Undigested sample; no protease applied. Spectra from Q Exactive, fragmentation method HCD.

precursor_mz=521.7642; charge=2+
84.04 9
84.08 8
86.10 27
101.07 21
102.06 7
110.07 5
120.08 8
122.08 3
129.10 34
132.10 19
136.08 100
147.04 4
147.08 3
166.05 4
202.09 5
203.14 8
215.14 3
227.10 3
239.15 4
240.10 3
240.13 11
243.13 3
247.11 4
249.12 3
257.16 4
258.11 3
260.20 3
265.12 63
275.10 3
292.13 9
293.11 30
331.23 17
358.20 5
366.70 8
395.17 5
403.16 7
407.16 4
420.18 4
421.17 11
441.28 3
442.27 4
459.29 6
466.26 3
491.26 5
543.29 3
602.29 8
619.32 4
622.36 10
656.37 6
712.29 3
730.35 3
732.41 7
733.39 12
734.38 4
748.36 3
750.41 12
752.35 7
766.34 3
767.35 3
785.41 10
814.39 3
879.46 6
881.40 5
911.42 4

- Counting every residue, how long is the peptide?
  The peptide is 8 residues long.

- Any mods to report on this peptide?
  No, none to report.

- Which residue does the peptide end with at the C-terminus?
  L/I, leucine or isoleucine.

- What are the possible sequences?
  YEQYQKAL (confidence 99%)

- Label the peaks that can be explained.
  132.10 y(1); 203.14 y(2); 331.23 y(3); 459.29 y(4); 622.36 y(5); 750.41 y(6); 879.46 y(7); 293.11 b(2); 421.17 b(3); 712.29 b(5); 911.42 b(7); 441.28 y(4)-H2O; 442.27 y(4)-NH3; 733.39 y(6)-NH3; 275.10 b(2)-H2O; 403.16 b(3)-H2O; 265.12 a(2); 240.10 internal EQ-H2O; 257.16 internal QK; 258.11 internal EQ; 292.13 internal QY; 491.26 internal YQKA; 84.04 imm E-H2O; 84.08 imm K-NH3; 86.10 imm L/I; 101.07 imm Q; 102.06 imm E; 136.08 imm Y

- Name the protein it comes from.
  BOS complex subunit NCLN (NCLN, Q969V3), residues 94 to 101.

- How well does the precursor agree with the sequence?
  That is an error of +0.7 ppm, since the calculated m/z is 521.7638.

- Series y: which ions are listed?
  y1, y2, y3, y4, y5, y6 and y7.